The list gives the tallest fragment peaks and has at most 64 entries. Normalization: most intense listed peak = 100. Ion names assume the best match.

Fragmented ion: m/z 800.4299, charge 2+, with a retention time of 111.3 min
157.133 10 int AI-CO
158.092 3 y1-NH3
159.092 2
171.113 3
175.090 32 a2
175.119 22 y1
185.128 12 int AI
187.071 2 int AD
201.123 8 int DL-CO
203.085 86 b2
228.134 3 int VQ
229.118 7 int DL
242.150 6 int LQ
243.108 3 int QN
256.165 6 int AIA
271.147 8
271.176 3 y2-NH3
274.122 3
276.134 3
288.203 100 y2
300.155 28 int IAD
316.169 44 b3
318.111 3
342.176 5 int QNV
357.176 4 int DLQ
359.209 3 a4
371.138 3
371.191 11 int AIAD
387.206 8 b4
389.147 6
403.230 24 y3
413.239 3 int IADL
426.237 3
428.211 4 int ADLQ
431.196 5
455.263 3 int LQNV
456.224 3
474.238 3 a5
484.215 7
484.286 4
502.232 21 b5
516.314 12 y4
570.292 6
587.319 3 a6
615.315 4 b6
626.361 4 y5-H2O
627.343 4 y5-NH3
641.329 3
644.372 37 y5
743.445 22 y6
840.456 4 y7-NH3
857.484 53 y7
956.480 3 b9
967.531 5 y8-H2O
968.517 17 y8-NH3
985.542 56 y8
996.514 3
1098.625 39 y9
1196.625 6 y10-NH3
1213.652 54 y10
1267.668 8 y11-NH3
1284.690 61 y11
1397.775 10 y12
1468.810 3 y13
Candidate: MAIADLQNVQIDLR - high, 99%
Modified residues: none
Calculated mass: 1598.8450 Da
Precursor error: +0.1 ppm
Backbone bonds with an ion: 13 of 13
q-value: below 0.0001
From protein: Leucine-binding protein domain-containing protein (SPO0398, Q5LWE4)
Protein positions: 73-86
Neutral mass: 1598.845 Da
Order taken from the database: none

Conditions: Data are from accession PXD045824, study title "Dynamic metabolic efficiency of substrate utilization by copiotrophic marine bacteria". Species in the dataset: Alteromonas macleodii and Ruegeria pomeroyi DSS-3. Conditions of this sample: strain: DSS-3; material: cells; medium: acetate. Cleavage enzyme: trypsin. The data come from Orbitrap Fusion.